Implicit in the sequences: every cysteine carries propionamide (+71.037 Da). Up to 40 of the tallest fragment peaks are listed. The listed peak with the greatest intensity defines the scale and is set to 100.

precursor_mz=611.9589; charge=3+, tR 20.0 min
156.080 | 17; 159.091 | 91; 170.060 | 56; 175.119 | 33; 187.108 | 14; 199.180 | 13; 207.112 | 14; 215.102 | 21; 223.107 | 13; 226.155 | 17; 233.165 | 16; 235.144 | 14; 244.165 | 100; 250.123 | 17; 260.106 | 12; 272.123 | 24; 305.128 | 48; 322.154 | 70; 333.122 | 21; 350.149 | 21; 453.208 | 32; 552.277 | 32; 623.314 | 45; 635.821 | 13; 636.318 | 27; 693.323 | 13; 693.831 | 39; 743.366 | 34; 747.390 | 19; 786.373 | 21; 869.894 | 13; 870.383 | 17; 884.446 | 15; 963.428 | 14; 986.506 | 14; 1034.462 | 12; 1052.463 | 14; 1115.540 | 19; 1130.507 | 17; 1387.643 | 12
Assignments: [(244.17, "y2"), (187.11, "y3²⁺"), (747.39, "y7"), (884.45, "y8"), (635.82, "y12²⁺"), (693.32, "y13²⁺"), (350.15, "b2"), (226.16, "y2-H2O"), (322.15, "a2"), (272.12, "int. VDG"), (159.09, "imm. W")]
Ranked matches:
  WYVDGVETHTATTEPK - 90%
PTMs: none | Calculated mass: 1832.8581 Da | Precursor mass error: -1.8 ppm | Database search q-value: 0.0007 | Precursor neutral mass: 1832.855 Da | Termini: one end was not made by the enzyme | Order taken from the database: W1-Y2, G5-T8, T10-T13, P15-K16

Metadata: Enzyme used for proteolysis: trypsin. Acquired on Orbitrap Exploris 240 with HCD.